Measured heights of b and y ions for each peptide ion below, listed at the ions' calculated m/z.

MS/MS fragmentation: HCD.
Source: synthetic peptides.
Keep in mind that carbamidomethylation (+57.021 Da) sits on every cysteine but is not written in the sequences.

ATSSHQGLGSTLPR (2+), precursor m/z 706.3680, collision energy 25
#1 [800.462,100] <y8>
#2 [928.521,72] <y9>
#3 [620.326,64] <y12(2+)>
#4 [630.357,53] <y6>
#5 [533.294,47] <y10(2+)>
#6 [612.274,43] <b6>
#7 [272.172,32] <y2>
#8 [484.215,29] <b5>
#9 [576.810,27] <y11(2+)>
#10 [782.379,24] <b8>
#11 [670.849,20] <y13(2+)>
#12 [1140.564,16] <b12>
#13 [1065.580,14] <y10>
#14 [743.441,13] <y7>
#15 [669.295,10] <b7>
#16 [573.336,9] <y5>
#17 [385.256,8] <y3>
#18 [1239.644,8] <y12>
#19 [173.092,4] <b2>
#20 [175.119,4] <y1>
#21 [839.401,4] <b9>
#22 [926.433,3] <b10>
#23 [1152.612,3] <y11>
#24 [464.764,2] <y9(2+)>

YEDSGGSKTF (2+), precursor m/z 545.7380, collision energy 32
#1 [798.363,100] <y8>
#2 [293.113,58] <b2>
#3 [683.336,42] <y7>
#4 [596.304,28] <y6>
#5 [408.140,22] <b3>
#6 [927.405,21] <y9>
#7 [166.086,19] <y1>
#8 [267.134,16] <y2>
#9 [482.261,15] <y4>
#10 [395.229,11] <y3>
#11 [539.282,10] <y5>
#12 [925.390,8] <b9>

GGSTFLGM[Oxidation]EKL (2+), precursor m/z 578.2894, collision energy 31
#1 [593.296,100] <y5>
#2 [706.380,85] <y6>
#3 [853.449,55] <y7>
#4 [260.197,17] <y2>
#5 [202.082,12] <b3>
#6 [954.496,12] <y8>
#7 [536.275,9] <y4>
#8 [303.130,8] <b4>
#9 [389.239,8] <y3>
#10 [427.228,8] <y7(2+)>
#11 [450.198,8] <b5>
#12 [115.050,7] <b2>
#13 [132.102,5] <y1>
#14 [563.282,4] <b6>
#15 [477.752,2] <y8(2+)>
#16 [1041.529,2] <y9>
#17 [297.152,1] <y5(2+)>
#18 [353.694,1] <y6(2+)>

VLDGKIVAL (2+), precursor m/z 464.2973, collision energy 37
#1 [513.303,100] <b5>
#2 [213.160,47] <b2>
#3 [132.102,35] <y1>
#4 [626.387,31] <b6>
#5 [715.435,29] <y7>
#6 [203.139,20] <y2>
#7 [600.408,8] <y6>
#8 [828.519,8] <y8>
#9 [543.386,6] <y5>
#10 [725.456,4] <b7>
#11 [415.292,2] <y4>

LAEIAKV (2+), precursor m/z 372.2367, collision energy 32
#1 [246.181,100] <y2>
#2 [314.171,78] <b3>
#3 [317.218,72] <y3>
#4 [185.128,66] <b2>
#5 [630.382,44] <y6>
#6 [559.345,32] <y5>
#7 [430.302,29] <y4>
#8 [118.086,7] <y1>
#9 [427.255,2] <b4>

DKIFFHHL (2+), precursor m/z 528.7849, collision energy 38
#1 [269.161,100] <y2>
#2 [244.129,43] <b2>
#3 [406.220,31] <y3>
#4 [357.213,23] <b3>
#5 [700.357,23] <y5>
#6 [813.441,11] <y6>
#7 [553.288,8] <y4>
#8 [407.224,6] <y6(2+)>
#9 [788.409,5] <b6>
#10 [132.102,3] <y1>
#11 [504.282,2] <b4>
#12 [471.271,1] <y7(2+)>
#13 [651.350,1] <b5>

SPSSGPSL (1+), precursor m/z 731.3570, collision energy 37
#1 [185.092,100] <b2>
#2 [316.187,98] <y3>
#3 [219.134,26] <y2>
#4 [272.124,26] <b3>
#5 [373.208,23] <y4>
#6 [416.178,16] <b5>
#7 [644.325,11] <y7>
#8 [359.156,6] <b4>
#9 [460.240,6] <y5>
#10 [513.230,4] <b6>
#11 [547.272,3] <y6>
#12 [600.262,3] <b7>
#13 [132.102,2] <y1>

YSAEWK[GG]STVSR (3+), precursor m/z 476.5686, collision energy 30
#1 [549.299,100] <y5>
#2 [462.267,31] <y4>
#3 [361.219,21] <y3>
#4 [791.437,20] <y6>
#5 [262.151,19] <y2>
#6 [489.262,19] <y7(2+)>
#7 [251.103,12] <b2>
#8 [175.119,11] <y1>
#9 [977.516,10] <y7>
#10 [451.182,9] <b4>
#11 [396.222,8] <y6(2+)>
#12 [589.302,6] <y9(2+)>
#13 [632.818,6] <y10(2+)>
#14 [553.783,5] <y8(2+)>
#15 [637.262,5] <b5>
#16 [440.203,3] <b6(2+)>
#17 [1106.559,3] <y8>
#18 [322.140,2] <b3>
#19 [231.637,1] <y4(2+)>

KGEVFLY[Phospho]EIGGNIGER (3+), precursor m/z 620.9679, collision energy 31
#1 [702.353,100] <y7>
#2 [1046.459,45] <b8>
#3 [674.387,29] <b6>
#4 [645.331,22] <y6>
#5 [361.183,20] <y3>
#6 [917.417,15] <b7>
#7 [815.437,11] <y8>
#8 [561.303,9] <b5>
#9 [474.267,7] <y4>
#10 [175.119,6] <y1>
#11 [414.235,6] <b4>
#12 [588.310,6] <y5>
#13 [459.212,5] <b7(2+)>
#14 [944.480,4] <y9>
#15 [1159.543,4] <b9>
#16 [304.162,2] <y2>
#17 [408.222,2] <y8(2+)>
#18 [523.733,2] <b8(2+)>
#19 [315.166,1] <b3>
#20 [1187.509,1] <y10>
#21 [1387.629,1] <b12>